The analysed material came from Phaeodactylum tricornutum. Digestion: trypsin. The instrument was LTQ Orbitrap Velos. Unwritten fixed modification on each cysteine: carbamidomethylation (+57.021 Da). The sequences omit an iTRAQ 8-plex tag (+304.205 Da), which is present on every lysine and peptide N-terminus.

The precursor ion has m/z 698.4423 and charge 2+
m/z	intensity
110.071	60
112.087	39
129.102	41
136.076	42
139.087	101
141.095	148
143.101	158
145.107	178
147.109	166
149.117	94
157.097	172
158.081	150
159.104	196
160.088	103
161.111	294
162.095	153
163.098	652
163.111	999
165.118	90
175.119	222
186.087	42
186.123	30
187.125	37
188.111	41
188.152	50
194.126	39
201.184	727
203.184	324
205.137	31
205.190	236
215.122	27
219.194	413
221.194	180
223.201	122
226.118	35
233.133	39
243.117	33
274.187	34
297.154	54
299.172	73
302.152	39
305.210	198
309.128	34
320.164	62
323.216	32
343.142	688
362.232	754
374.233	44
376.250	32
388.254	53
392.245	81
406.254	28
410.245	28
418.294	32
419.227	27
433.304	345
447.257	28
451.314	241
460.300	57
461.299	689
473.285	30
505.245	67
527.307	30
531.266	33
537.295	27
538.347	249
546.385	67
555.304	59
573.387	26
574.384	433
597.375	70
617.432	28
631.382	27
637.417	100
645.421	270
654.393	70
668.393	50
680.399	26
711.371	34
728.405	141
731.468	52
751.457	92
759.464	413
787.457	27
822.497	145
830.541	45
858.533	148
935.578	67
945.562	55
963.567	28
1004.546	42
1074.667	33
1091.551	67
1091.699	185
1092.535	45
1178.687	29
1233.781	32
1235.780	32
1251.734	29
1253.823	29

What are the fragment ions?
mz,ion
299.172,internal LAN
305.210,intact tag
362.232,b(1)
433.304,a(2)
451.314,y(1)
461.299,b(2)
538.347,y(2)
546.385,a(3)
574.384,b(3)
637.417,y(3)
645.421,b(4)
731.468,a(5)
751.457,y(4)
759.464,b(5)
822.497,y(5)
830.541,a(6)
858.533,b(6)
935.578,y(6)
945.562,b(7)

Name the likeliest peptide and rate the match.
GVLANVSK
Confidence: 99%